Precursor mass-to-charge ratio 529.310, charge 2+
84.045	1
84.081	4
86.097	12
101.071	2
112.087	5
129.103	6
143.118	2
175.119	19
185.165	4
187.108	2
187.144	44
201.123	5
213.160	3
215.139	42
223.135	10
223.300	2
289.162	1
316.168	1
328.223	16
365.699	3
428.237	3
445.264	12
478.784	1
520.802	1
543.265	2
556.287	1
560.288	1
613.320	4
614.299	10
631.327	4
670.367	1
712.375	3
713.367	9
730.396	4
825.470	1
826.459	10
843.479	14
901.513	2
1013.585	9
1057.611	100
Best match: TLLVADNRR, 99%
Calculated monoisotopic mass: 1056.6040 Da
Backbone bonds with an ion: 7 of 8
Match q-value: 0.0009
Measured neutral mass: 1056.605 Da
Order taken from the database: N7-R8
Peak annotations: immonium L/I 86.097; immonium R-NH3 112.087; y1 175.119; internal LV-CO 185.165; a2 187.144; internal LV 213.160; b2 215.139; y5 2+ 316.168; b3 328.223; y6 2+ 365.699; y3-NH3 428.237; y3 445.264; y8 2+ 478.784; prec-NH3 2+ 520.802; y4-NH3 543.265; y4 560.288; y5-H2O 613.320; y5-NH3 614.299; y5 631.327; y6-NH3 713.367; y6 730.396; y7-H2O 825.470; y7-NH3 826.459; y7 843.479; prec 1057.611

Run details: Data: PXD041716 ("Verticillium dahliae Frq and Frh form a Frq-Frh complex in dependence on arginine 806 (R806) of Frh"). Biological source: Verticillium dahliae JR2. Mycelia grown 2 days in simulated xylem medium in light; GFP-trap pull-down; chloroform-methanol extraction; trypsin digestion with RapiGest; StageTip cleanup; LC-MS/MS on Q Exactive HF (HCD); MaxQuant/Perseus label-free analysis. The sample: strain: JR2; material: mycelium; medium: simulated xylem medium; time: 2 days; extract: GFP pull-down eluate. The proteins underwent trypsin digestion. MS/MS acquired on Q Exactive HF. The peak lists were processed by MaxQuant, which moves fragments of known charge to their 1+ m/z.